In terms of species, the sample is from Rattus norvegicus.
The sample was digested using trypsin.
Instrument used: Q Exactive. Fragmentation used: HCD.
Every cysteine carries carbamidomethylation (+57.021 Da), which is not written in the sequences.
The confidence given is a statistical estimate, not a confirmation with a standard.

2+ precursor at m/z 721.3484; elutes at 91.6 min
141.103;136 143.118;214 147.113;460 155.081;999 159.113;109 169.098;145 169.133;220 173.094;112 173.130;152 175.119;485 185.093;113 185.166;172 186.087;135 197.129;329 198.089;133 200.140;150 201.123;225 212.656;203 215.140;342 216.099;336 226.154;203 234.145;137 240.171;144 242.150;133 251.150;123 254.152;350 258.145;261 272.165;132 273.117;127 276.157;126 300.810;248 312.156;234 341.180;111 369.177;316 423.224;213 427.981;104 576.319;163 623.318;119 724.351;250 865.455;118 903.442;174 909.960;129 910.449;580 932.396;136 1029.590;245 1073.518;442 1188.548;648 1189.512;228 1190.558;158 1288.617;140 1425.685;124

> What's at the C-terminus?
It is lysine (K).

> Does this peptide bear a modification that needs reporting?
No modifications to list.

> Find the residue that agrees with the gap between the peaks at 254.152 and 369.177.
The residue mass of aspartate (D) is 115.027, which matches the gap of 115.025.

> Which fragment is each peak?
- y1 +K, 147.113
- y2 +E, 276.157
- y3 +F, 423.224
- y6 +TAE, 724.351
- y8 +SV, 910.449
- y9 +Y, 1073.518
- y10 +D, 1188.548
- b2 +GP, 155.081
- b3 +V, 254.152
- b4 +D, 369.177
- y2-H2O, 258.145
- a3, 226.154
- a4, 341.180
- PV-CO internal, 169.133
- TA internal, 173.094
- VT-CO internal, 173.130
- PV internal, 197.129
- VT internal, 201.123
- PVD internal, 312.156

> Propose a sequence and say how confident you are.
{"GPVDYSVTAEFEK": "very strong, 99%"}

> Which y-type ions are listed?
y1, y2, y3, y6, y8, y9 and y10.

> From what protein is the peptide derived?
GPALPP motifs-containing protein 1 (Gpalpp1, Q4V893), residues 162 to 174; it is shared, with other genes numbering 1.

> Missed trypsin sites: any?
No missed cleavages.